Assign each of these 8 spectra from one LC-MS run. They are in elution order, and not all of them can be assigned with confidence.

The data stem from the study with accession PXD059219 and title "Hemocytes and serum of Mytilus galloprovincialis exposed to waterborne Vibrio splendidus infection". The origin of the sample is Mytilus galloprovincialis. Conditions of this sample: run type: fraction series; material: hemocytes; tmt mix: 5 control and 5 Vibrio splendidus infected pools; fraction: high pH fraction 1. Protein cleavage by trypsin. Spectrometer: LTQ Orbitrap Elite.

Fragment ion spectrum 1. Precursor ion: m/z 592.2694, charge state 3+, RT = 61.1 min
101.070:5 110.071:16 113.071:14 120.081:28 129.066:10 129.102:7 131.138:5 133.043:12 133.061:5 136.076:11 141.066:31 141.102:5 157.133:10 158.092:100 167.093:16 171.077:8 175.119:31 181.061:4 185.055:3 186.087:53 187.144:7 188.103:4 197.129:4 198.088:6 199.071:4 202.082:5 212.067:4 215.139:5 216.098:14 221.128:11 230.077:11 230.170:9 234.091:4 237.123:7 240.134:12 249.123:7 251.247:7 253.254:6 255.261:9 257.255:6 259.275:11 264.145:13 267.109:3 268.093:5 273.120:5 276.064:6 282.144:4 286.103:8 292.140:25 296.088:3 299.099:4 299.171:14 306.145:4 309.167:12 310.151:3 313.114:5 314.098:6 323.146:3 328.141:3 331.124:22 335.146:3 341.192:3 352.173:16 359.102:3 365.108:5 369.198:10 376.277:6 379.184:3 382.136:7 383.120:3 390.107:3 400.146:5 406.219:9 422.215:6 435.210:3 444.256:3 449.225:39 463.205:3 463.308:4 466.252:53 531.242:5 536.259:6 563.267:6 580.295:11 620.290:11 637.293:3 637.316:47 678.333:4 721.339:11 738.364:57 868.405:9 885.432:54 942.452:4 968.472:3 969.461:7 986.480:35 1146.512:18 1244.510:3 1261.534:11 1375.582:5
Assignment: NAITNDC(cam)TFTGNPH(cam)R [90%]
Monoisotopic mass: 1773.7853 Da; Matched intensity: 70%; Taxon: Mytilus galloprovincialis; Order taken from the database: N1-A2
Interpreted peaks: 110.071 (imm. H), 120.081 (imm. F), 133.043 (imm. C(cam)), 158.092 (a2), 175.119 (y1), 186.087 (b2), 187.144 (IT-CO internal), 188.103 (TN-CO internal), 197.129 (IT-H2O internal), 198.088 (TN-H2O internal), 202.082 (ND-CO internal), 215.139 (IT internal), 216.098 (TN internal), 221.128 (TF-CO internal), 230.077 (ND internal), 249.123 (TF internal), 264.145 (PH(cam)-CO internal), 273.120 (TGN internal), 276.064 (DC(cam) internal), 282.144 (b3-NH3), 292.140 (PH(cam) internal), 299.171 (b3), 306.145 (FTG internal), 313.114 (TND-H2O internal), 331.124 (TND internal), 352.173 (y2-NH3), 369.198 (y2), 390.107 (NDC(cam) internal), 449.225 (y3-NH3), 463.205 (GNPH(cam) internal), 466.252 (y3), 563.267 (y4-NH3), 580.295 (y4), 620.290 (y5-NH3), 637.316 (y5), 721.339 (y6-NH3), 738.364 (y6), 868.405 (y7-NH3), 885.432 (y7), 968.472 (y8-H2O), 969.461 (y8-NH3), 986.480 (y8), 1146.512 (y9), 1244.510 (y10-NH3), 1261.534 (y10), 1375.582 (y11)

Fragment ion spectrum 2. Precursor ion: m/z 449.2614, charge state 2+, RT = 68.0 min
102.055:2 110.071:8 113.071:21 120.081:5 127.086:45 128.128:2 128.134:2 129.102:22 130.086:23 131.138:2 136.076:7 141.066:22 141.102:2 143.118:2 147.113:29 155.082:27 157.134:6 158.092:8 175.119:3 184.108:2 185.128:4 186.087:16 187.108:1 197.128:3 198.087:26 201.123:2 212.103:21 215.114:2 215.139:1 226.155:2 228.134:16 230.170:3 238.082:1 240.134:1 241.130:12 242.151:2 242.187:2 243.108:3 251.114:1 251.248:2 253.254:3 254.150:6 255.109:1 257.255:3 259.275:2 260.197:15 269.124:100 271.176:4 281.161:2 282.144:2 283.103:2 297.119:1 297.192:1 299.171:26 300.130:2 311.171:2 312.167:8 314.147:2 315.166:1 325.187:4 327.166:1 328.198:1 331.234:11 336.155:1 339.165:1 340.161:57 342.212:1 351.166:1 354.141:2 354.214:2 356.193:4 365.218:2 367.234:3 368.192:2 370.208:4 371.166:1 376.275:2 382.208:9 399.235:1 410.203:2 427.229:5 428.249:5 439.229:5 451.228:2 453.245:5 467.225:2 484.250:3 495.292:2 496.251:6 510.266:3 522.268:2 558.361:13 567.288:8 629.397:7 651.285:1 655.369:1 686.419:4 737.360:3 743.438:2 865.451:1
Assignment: (+26)-AGGGALNALK [90%]
Monoisotopic mass: 896.5080 Da; Matched intensity: 69%; Taxon: Mytilus galloprovincialis; Order taken from the database: A1-G2
Interpreted peaks: 127.086 (a2), 129.102 (y1-H2O), 130.086 (y1-NH3), 147.113 (y1), 155.082 (b2), 157.134 (AL-CO internal), 158.092 (NA-CO internal), 184.108 (a3), 185.128 (AL internal), 186.087 (NA internal), 212.103 (b3), 228.134 (LN internal), 241.130 (a4), 242.151 (GAL internal), 242.187 (y2-H2O), 243.108 (GGGA internal), 251.114 (b4-H2O), 260.197 (y2), 269.124 (b4), 299.171 (ALN internal), 312.167 (a5), 331.234 (y3), 340.161 (b5), 356.193 (GALN internal), 370.208 (ALNA internal), 428.249 (y4-NH3), 453.245 (b6), 558.361 (y5), 567.288 (b7), 629.397 (y6), 686.419 (y7), 743.438 (y8)

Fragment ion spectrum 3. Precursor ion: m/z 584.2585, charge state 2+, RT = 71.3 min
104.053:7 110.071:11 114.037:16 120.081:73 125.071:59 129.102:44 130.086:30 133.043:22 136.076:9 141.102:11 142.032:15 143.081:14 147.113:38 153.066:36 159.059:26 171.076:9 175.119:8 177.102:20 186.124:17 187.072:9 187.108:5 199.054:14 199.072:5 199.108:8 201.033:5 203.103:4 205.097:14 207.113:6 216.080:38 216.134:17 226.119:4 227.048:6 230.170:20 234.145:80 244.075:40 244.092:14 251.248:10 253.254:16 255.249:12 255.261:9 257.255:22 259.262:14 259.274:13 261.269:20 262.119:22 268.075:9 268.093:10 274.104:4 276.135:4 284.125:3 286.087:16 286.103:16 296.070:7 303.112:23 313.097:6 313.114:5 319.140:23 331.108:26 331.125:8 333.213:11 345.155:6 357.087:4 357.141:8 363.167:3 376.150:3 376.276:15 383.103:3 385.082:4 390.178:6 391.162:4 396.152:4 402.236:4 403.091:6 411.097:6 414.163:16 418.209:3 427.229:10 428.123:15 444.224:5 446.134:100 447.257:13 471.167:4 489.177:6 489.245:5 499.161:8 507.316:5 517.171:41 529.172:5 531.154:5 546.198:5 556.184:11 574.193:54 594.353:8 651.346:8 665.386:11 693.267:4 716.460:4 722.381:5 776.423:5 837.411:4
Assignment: (+26)-C(cam)GSDAGFNVSK [90%]
Monoisotopic mass: 1166.5026 Da; Matched intensity: 59%; Taxon: Mytilus galloprovincialis; Order taken from the database: C1-G2
Interpreted peaks: 120.081 (imm. F), 129.102 (y1-H2O), 130.086 (y1-NH3), 133.043 (imm. C(cam)), 147.113 (y1), 159.059 (a1), 177.102 (GF-CO internal), 187.072 (DA internal), 187.108 (VS internal), 205.097 (GF internal), 216.080 (a2), 216.134 (y2-H2O), 234.145 (y2), 244.075 (b2), 244.092 (DAG internal), 262.119 (FN internal), 274.104 (SDA internal), 276.135 (AGF internal), 303.112 (a3), 313.097 (b3-H2O), 319.140 (GFN internal), 331.108 (b3), 331.125 (GSDA internal), 333.213 (y3), 390.178 (AGFN internal), 391.162 (DAGF internal), 418.209 (GFNV internal), 428.123 (b4-H2O), 446.134 (b4), 447.257 (y4), 489.177 (a5), 499.161 (b5-H2O), 517.171 (b5), 546.198 (a6), 556.184 (b6-H2O), 574.193 (b6), 651.346 (y6), 722.381 (y7), 837.411 (y8)

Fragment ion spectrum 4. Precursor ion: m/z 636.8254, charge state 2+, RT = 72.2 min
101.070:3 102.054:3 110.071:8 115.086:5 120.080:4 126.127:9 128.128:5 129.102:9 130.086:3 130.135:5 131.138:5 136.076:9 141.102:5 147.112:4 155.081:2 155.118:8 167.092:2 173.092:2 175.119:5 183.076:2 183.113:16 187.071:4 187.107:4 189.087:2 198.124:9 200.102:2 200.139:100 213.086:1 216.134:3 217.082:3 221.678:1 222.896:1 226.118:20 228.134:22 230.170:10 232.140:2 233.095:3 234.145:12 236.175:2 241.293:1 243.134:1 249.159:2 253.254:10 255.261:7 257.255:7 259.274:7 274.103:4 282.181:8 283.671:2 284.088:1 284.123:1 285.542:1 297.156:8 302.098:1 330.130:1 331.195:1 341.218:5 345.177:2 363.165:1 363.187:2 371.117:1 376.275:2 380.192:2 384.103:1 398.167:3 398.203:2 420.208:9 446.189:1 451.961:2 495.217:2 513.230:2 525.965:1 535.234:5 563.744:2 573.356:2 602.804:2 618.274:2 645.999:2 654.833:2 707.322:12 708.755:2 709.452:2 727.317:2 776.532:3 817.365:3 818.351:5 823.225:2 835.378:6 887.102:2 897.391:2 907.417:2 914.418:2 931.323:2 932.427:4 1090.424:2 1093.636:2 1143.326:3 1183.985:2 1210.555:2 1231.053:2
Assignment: NLIPQATN(deam)GESK [99%]
Monoisotopic mass: 1271.6357 Da; Matched intensity: 55%; Taxon: Mytilus galloprovincialis; Order taken from the database: N1-L2, A6-T7
Interpreted peaks: 101.070 (imm. Q), 102.054 (imm. E), 129.102 (y1-H2O), 130.086 (y1-NH3), 147.112 (y1), 155.081 (AT-H2O internal), 173.092 (AT internal), 187.071 (GE internal), 189.087 (TN(deam)-CO internal), 198.124 (PQ-CO internal), 200.102 (QA internal), 200.139 (a2), 216.134 (y2-H2O), 217.082 (TN(deam) internal), 226.118 (PQ internal), 228.134 (b2), 234.145 (y2), 274.103 (TN(deam)G internal), 284.088 (N(deam)GE-H2O internal), 297.156 (PQA internal), 302.098 (N(deam)GE internal), 341.218 (b3), 345.177 (y3-H2O), 363.187 (y3), 398.203 (PQAT internal), 420.208 (y4), 513.230 (PQATN(deam) internal), 535.234 (y5), 618.274 (y6-H2O), 707.322 (y7), 817.365 (y8-H2O), 818.351 (y8-NH3), 835.378 (y8), 914.418 (y9-H2O), 932.427 (y9)

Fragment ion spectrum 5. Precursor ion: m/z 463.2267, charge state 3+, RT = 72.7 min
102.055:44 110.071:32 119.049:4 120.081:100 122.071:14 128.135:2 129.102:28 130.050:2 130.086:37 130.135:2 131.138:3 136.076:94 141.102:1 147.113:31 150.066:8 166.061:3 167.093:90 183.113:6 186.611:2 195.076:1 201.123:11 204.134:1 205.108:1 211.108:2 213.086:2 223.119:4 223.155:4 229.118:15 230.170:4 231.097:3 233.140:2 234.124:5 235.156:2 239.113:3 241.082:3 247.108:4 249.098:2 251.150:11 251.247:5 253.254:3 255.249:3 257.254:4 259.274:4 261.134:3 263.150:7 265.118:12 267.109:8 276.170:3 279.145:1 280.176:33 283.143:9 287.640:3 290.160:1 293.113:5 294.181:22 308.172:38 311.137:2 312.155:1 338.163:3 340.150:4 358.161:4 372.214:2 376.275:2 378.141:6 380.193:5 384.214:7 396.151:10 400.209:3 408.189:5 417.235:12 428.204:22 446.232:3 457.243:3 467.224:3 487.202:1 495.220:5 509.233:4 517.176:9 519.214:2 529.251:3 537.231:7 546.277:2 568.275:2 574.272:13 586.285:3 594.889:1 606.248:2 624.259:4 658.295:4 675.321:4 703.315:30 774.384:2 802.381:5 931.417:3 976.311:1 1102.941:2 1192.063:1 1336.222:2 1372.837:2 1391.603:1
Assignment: H(cam)LHEEVEYFK [40%] / HLH(cam)EEVEYFK [20%] / (cam)-HLHEEVEYFK [10%] / something unlisted [30%]
Interpreted peaks, taking the likeliest candidate: 102.055 (imm. E), 110.071 (imm. H), 120.081 (imm. F), 129.102 (y1-H2O), 130.086 (y1-NH3), 136.076 (imm. Y), 147.113 (y1), 167.093 (a1), 201.123 (EV-CO internal), 211.108 (EV-H2O internal), 223.119 (b3(2+)), 223.155 (LH-CO internal), 229.118 (EV internal), 239.113 (HE-CO internal), 249.098 (HE-H2O internal), 251.150 (LH internal), 265.118 (EY-CO internal), 267.109 (HE internal), 276.170 (y2-H2O), 280.176 (a2), 283.143 (YF-CO internal), 287.640 (b4(2+)), 290.160 (b2-H2O), 293.113 (EY internal), 294.181 (y2), 308.172 (b2), 311.137 (YF internal), 340.150 (EEV-H2O internal), 358.161 (EEV internal), 378.141 (HEE-H2O internal), 380.193 (LHE internal), 396.151 (HEE internal), 417.235 (a3), 457.243 (y3), 487.202 (EEVE internal), 495.220 (HEEV internal), 509.233 (LHEE internal), 546.277 (a4), 568.275 (y4-H2O), 574.272 (b4), 586.285 (y4), 675.321 (a5), 703.315 (b5), 774.384 (a6), 802.381 (b6), 931.417 (b7)

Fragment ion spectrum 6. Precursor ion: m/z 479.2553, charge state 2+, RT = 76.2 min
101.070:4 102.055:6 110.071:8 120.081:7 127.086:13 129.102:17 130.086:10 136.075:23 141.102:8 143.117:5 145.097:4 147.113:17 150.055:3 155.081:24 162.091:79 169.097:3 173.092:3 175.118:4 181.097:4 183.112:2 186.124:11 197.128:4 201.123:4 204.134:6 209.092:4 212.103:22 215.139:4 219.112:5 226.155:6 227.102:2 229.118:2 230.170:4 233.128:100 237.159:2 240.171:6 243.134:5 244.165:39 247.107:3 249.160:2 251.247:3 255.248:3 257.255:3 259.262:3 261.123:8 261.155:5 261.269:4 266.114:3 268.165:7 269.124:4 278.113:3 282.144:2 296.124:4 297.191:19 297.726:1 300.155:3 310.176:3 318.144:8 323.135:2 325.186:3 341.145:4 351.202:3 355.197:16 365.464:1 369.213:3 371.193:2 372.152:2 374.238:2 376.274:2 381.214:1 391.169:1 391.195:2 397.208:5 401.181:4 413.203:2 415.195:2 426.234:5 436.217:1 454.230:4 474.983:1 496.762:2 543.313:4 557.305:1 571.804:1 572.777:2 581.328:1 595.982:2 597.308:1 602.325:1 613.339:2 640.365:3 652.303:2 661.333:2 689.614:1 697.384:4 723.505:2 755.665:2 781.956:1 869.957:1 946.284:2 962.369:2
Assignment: (+26)-AYGPGLEPK [90%]
Monoisotopic mass: 956.4967 Da; Matched intensity: 45%; Order taken from the database: A1-Y2, G5-E7
Interpreted peaks: 102.055 (imm. E), 129.102 (y1-H2O), 130.086 (y1-NH3), 136.075 (imm. Y), 147.113 (y1), 212.103 (GPG internal), 226.155 (y2-H2O), 233.128 (a2), 244.165 (y2), 261.123 (b2), 268.165 (PGL internal), 282.144 (GLE-H2O internal), 300.155 (GLE internal), 318.144 (b3), 325.186 (GPGL internal), 355.197 (y3-H2O), 397.208 (PGLE internal), 415.195 (b4), 543.313 (y5), 640.365 (y6), 697.384 (y7)

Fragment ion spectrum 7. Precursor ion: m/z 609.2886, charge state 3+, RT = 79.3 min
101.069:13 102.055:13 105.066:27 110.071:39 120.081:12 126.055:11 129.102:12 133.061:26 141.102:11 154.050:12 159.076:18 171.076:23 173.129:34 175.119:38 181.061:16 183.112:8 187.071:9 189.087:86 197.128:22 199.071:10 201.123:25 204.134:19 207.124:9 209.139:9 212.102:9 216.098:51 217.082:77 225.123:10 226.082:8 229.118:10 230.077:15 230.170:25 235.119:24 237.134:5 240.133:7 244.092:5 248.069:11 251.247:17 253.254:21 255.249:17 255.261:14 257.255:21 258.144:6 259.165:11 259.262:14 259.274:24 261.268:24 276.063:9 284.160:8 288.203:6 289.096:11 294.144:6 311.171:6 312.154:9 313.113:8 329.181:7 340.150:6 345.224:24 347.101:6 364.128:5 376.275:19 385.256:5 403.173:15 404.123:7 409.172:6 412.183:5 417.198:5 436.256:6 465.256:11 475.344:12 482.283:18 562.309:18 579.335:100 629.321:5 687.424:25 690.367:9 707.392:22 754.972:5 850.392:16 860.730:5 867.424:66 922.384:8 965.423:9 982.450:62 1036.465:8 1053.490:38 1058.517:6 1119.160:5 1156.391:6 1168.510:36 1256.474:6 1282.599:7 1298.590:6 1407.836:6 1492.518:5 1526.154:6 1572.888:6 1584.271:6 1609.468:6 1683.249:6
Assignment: SEISQLDAN(deam)C(cam)QPHGIR [99%]
Monoisotopic mass: 1824.8425 Da; Matched intensity: 59%; Order taken from the database: S1-E2, I3-S4, Q5-L6
Interpreted peaks: 101.069 (imm. Q), 102.055 (imm. E), 110.071 (imm. H), 159.076 (DA-CO internal), 173.129 (IS-CO internal), 175.119 (y1), 183.112 (IS-H2O internal), 187.071 (DA internal), 189.087 (a2), 199.071 (b2-H2O), 201.123 (IS internal), 207.124 (PH-CO internal), 216.098 (SQ internal), 217.082 (b2), 229.118 (LD internal), 235.119 (PH internal), 248.069 (N(deam)C(cam)-CO internal), 276.063 (N(deam)C(cam) internal), 288.203 (y2), 289.096 (C(cam)Q internal), 311.171 (ISQ-H2O internal), 312.154 (b3-H2O), 329.181 (ISQ internal), 345.224 (y3), 347.101 (AN(deam)C(cam) internal), 404.123 (N(deam)C(cam)Q internal), 417.198 (b4), 465.256 (y4-NH3), 482.283 (y4), 562.309 (y5-NH3), 579.335 (y5), 690.367 (y6-NH3), 707.392 (y6), 850.392 (y7-NH3), 867.424 (y7), 965.423 (y8-NH3), 982.450 (y8), 1036.465 (y9-NH3), 1053.490 (y9), 1168.510 (y10)

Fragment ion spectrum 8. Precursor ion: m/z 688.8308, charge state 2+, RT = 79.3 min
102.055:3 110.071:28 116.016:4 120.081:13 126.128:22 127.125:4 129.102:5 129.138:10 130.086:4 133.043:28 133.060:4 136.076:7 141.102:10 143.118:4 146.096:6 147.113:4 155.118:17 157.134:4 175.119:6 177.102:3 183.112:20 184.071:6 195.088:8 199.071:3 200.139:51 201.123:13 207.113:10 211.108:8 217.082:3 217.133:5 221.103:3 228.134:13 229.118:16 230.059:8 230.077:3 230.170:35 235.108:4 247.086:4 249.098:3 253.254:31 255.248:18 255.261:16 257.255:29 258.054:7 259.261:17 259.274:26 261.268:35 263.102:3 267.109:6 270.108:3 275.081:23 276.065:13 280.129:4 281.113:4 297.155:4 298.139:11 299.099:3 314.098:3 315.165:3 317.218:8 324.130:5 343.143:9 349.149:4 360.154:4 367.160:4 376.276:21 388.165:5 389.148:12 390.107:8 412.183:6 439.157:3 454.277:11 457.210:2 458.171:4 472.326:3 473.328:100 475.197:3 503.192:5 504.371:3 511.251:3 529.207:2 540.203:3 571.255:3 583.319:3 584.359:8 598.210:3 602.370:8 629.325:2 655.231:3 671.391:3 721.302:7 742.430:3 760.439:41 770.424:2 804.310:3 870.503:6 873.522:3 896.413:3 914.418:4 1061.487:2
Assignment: NLSFDTDEHGLK with an M+1 precursor [90%]
Monoisotopic mass: 1374.6416 Da; Matched intensity: 18%; Taxon: Mytilus galloprovincialis; Order taken from the database: N1-L2, D5-D7, G10-L11
Interpreted peaks: 102.055 (imm. E), 110.071 (imm. H), 120.081 (imm. F), 129.102 (y1-H2O), 130.086 (y1-NH3), 147.113 (y1), 200.139 (a2), 211.108 (b2-NH3), 228.134 (b2), 297.155 (b3-H2O), 298.139 (b3-NH3), 315.165 (b3), 317.218 (y3), 454.277 (y4), 583.319 (y5), 896.413 (y8-H2O), 914.418 (y8), 1061.487 (y9)